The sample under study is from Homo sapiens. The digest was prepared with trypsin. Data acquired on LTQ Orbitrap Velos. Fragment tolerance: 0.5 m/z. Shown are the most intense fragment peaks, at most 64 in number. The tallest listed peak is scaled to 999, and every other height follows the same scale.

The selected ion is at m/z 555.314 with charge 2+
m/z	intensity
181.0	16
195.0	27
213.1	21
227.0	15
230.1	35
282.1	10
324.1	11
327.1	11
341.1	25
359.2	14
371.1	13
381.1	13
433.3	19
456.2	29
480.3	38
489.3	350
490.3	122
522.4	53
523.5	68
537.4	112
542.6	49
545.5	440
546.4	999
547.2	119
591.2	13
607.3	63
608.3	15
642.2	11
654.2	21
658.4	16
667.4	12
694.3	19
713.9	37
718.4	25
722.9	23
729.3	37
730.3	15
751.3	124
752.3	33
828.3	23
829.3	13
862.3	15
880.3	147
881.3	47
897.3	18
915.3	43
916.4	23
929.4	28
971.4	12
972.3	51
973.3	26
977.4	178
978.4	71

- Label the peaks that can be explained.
  y1 +R[Label:13C(6)] at 181.0; y5 at 607.3; y7 +GS at 751.3; y8 +E at 880.3; y9 +P at 977.4; y9^2+ at 489.3; b2 +K[Label:2H(4)]P at 230.1; b9 at 929.4; b2-NH3 at 213.1; b3-H2O at 341.1; parent-H2O^2+ at 546.4; y5 iso1 at 608.3; y7 iso1 at 752.3; y8 iso1 at 881.3; y9 iso1 at 978.4

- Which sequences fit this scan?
  K[Label:2H(4)]PEGSPVTER[Label:13C(6)]
Confidence: 0.98

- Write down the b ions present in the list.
  b2 and b9.

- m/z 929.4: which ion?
  The peak at m/z 929.4 comes from b9, that is, the first 9 residues (KPEGSPVTE), charge 1+.

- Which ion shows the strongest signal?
  For m/z 546.4, the assignment is parent-H2O^2+: the whole peptide after loss of water.